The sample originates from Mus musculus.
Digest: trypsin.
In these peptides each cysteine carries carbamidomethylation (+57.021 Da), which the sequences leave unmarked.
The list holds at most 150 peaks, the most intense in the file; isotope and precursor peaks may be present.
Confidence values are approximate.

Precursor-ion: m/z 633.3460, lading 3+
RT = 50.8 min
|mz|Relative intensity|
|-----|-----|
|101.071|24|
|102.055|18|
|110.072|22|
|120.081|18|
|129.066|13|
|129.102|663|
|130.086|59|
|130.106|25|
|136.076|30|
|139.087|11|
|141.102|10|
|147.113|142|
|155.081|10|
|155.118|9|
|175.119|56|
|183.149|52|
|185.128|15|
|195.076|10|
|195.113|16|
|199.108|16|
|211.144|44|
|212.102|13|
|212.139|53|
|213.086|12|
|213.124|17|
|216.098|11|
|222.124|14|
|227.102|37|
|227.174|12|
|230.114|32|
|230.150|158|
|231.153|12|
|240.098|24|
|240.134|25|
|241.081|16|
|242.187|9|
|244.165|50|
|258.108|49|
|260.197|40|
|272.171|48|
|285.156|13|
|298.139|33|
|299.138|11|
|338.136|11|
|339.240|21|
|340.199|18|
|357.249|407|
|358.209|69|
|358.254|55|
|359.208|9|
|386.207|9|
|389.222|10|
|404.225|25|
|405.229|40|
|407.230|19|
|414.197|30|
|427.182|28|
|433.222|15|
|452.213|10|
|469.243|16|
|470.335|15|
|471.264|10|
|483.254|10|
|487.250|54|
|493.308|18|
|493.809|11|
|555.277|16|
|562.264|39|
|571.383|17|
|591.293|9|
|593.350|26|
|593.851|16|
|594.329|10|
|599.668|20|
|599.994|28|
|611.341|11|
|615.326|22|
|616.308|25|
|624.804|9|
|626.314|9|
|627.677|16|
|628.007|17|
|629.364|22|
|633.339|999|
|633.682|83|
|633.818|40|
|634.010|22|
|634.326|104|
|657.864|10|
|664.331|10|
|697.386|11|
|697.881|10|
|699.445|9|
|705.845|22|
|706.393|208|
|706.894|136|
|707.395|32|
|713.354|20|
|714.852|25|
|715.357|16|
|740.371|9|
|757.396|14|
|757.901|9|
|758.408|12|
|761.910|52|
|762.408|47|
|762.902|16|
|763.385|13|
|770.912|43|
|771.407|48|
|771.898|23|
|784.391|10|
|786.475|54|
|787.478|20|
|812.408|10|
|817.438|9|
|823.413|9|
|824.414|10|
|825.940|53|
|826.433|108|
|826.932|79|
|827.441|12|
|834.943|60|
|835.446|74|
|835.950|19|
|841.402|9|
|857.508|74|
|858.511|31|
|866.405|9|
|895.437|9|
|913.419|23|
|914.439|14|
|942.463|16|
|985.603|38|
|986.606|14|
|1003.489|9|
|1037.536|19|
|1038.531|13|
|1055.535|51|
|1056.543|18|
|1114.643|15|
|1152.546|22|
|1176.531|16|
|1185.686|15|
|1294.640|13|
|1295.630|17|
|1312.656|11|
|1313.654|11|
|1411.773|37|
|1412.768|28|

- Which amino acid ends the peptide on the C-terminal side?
  K, lysine.

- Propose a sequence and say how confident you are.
  TKQEPEAEKASQTIPLK
P(correct): 0.99
Competing matches: none found

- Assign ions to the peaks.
  147.11 y1; 260.20 y2; 357.25 y3; 470.34 y4; 571.38 y5; 699.45 y6; 786.48 y7; 857.51 y8; 985.60 y9; 493.31 y9(2+); 1114.64 y10; 1185.69 y11; 593.35 y11(2+); 657.86 y12(2+); 1411.77 y13; 706.39 y13(2+); 770.91 y14(2+); 834.94 y15(2+); 599.67 y16(3+); 230.15 b2; 358.21 b3; 487.25 b4; 713.35 b6; 784.39 b7; 913.42 b8; 664.33 b12(2+); 714.85 b13(2+); 129.10 y1-H2O; 130.09 y1-NH3; 242.19 y2-H2O; 339.24 y3-H2O; 697.39 y13-H2O(2+); 761.91 y14-H2O(2+); 825.94 y15-H2O(2+); 826.43 y15-NH3(2+); 212.14 b2-H2O; 213.12 b2-NH3; 340.20 b3-H2O; 469.24 b4-H2O; 591.29 b11-H2O(2+); 705.85 b13-H2O(2+); 627.68 precursor-NH3(3+); 183.15 int IP-CO; 199.11 int EP-CO; 211.14 int IP; 212.10 int QT-H2O; 216.10 int SQ; 227.10 int EP; 230.11 int QT; 240.10 int QE-H2O; 258.11 int QE; 298.14 int PEA; 427.18 int EPEA; 483.25 int KQEP; 555.28 int PEAEK; 626.31 int PEAEKA; 101.07 Imm-Q; 102.06 Imm-E; 130.11 y1-H2O isotope; 231.15 b2 isotope; 358.25 y3 isotope; 359.21 b3 isotope; 493.81 y9(2+) isotope; 593.85 y11(2+) isotope; 628.01 precursor-NH3(3+) isotope; 706.89 y13(2+) isotope; 707.40 y13(2+) 2nd isotope; 715.36 b13(2+) isotope; 762.41 y14-H2O(2+) isotope; 771.41 y14(2+) isotope; 787.48 y7 isotope; 826.93 y15-NH3(2+) isotope; 827.44 y15-NH3(2+) 2nd isotope; 835.45 y15(2+) isotope; 835.95 y15(2+) 2nd isotope; 858.51 y8 isotope; 986.61 y9 isotope; 1412.77 y13 isotope